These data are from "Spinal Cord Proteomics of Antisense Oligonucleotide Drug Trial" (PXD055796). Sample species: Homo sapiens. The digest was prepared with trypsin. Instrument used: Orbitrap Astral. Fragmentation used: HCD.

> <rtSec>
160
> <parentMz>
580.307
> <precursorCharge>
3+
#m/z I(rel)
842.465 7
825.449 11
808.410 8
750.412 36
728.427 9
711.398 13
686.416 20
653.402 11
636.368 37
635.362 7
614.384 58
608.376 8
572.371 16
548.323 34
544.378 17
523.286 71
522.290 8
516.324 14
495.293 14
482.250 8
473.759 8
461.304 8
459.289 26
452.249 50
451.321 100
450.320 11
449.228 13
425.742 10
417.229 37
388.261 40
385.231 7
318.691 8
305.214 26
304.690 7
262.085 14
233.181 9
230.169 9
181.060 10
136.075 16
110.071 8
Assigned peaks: 451.321 y1 +K(tmtpro) | 614.384 y2 +Y | 728.427 y3 +N | 842.465 y4 +N | 452.249 b1 +(tmtpro)-M(ox) | 523.286 b2 +A | 636.368 b3 +L | 750.412 b4 +N | 711.398 y3-NH3 | 825.449 y4-NH3 | 459.289 b2-CH4SO | 572.371 b3-CH4SO | 686.416 b4-CH4SO | 495.293 a2 | 608.376 a3 | 262.085 internal NM(ox) | 136.075 imm Y | 305.214 cleaved tag
Suggested sequence: (tmtpro)-M(ox)ALNM(ox)NNYK(tmtpro)
Confidence: 0.99
PTMs: a TMTpro tag on the N-terminus, oxidation on M1, oxidation on M5 and a TMTpro tag on K9
Calculated mass: 1737.9039 Da
Matched intensity: 65%
Bonds covered: 8 of 8
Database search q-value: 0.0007
Order taken from the database: none